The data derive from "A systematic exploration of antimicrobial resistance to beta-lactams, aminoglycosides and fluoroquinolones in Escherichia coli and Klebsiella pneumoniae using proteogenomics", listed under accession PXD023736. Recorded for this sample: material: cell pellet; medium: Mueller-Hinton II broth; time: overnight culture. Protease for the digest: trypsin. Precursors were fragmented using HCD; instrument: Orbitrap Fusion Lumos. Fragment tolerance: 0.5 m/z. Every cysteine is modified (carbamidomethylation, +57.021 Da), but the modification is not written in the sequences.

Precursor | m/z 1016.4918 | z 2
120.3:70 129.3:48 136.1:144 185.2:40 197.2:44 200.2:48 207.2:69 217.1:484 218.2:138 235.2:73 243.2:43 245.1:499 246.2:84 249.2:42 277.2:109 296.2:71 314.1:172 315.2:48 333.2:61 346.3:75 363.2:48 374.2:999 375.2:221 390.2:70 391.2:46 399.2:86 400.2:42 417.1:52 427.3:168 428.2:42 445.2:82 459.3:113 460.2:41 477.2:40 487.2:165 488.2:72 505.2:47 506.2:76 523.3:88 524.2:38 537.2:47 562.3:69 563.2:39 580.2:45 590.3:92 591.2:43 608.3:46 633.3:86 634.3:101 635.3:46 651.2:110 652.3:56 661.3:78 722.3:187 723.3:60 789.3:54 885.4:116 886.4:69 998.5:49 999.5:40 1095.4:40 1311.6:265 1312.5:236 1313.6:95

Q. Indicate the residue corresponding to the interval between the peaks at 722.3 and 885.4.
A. That is a gap of 163.1, so it matches tyrosine (Y) (residue mass 163.1).

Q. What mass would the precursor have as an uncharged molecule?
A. 2030.969 Da, the result of (m/z minus 1.00728) times 2.

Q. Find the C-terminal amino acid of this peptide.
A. Residue: lysine (K).

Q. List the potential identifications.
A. YAPFEIPSEIYAQW[Trp->Kynurenin]DAK
Estimated probability: 90%

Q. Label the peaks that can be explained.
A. 200.2 is y2-H2O; 207.2 is a2; 217.1 is b2-H2O; 235.2 is b2; 314.1 is b3-H2O; 333.2 is y3; 505.2 is y4-H2O; 506.2 is y4-NH3; 523.3 is y4; 524.2 is y4 isotope; 580.2 is a5; 590.3 is b5-H2O; 633.3 is y5-H2O; 634.3 is y5-NH3; 635.3 is y5-NH3 isotope; 651.2 is y5; 652.3 is y5 isotope; 722.3 is y6; 723.3 is y6 isotope; 885.4 is y7; 886.4 is y7 isotope; 998.5 is y8; 999.5 is y8 isotope; 1311.6 is y11; 1312.5 is y11 isotope